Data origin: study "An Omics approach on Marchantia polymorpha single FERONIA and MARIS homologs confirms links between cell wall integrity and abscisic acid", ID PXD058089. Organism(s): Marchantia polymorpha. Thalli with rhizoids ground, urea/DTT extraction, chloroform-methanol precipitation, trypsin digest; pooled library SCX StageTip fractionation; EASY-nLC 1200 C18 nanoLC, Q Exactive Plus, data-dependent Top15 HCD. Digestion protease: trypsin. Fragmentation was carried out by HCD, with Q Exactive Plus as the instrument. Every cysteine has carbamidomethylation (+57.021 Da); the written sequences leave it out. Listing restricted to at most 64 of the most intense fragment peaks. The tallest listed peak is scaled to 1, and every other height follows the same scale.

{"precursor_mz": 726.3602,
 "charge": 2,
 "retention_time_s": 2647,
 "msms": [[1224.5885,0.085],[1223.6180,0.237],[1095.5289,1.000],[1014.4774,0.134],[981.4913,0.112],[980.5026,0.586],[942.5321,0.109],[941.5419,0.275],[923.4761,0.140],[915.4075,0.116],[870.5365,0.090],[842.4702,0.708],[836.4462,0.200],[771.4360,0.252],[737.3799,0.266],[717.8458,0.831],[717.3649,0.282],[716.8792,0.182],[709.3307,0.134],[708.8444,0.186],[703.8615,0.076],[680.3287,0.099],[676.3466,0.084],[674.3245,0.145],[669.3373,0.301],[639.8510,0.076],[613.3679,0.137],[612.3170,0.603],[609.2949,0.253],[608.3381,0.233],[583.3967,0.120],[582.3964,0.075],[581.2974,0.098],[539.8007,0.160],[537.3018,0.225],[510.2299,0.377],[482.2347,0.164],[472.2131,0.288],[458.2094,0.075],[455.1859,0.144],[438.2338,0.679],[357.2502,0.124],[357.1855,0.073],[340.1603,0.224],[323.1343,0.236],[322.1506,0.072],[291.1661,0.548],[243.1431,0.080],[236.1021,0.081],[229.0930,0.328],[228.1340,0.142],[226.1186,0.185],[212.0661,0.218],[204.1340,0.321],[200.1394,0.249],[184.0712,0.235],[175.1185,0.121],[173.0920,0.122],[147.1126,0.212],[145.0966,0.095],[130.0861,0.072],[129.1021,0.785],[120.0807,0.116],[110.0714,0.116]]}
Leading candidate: NNKDGSVEAVFSGK, confident, 99%
Elemental formula: C61H98N18O23 | Monoisotopic mass: 1450.7052 Da | Precursor mass error: +0.4 ppm | Matched intensity: 61% | From protein: acylphosphatase (AXG93_424s1020, A0A176WBP9) | Organism: Marchantia polymorpha
Assignments: [(1095.5289, "y11"), (717.8458, "precursor-NH3++"), (129.1021, "y1-H2O"), (438.2338, "y4"), (612.3170, "y12++"), (980.5026, "y10"), (291.1661, "y3"), (229.0930, "b2"), (204.1340, "y2"), (669.3373, "y13++"), (472.2131, "b4"), (737.3799, "y7"), (1223.6180, "y12"), (608.3381, "y6"), (537.3018, "y5"), (340.1603, "b3-NH3"), (212.0661, "b2-NH3"), (147.1126, "y1"), (836.4462, "y8"), (482.2347, "y10-NH3++"), (455.1859, "b4-NH3"), (923.4761, "y9"), (1014.4774, "b10"), (120.0807, "immonium F"), (915.4075, "b9"), (243.1431, "internal NK"), (458.2094, "b9++"), (357.1855, "b3"), (130.0861, "y1-NH3")]
Likely co-fragmented peptide: VASDHVAGTPEVLR (2+), giving y1 175.1185, b5 510.2299, b6 609.2949, y5 613.3679, y7 771.4360, y8 842.4702, y9 941.5419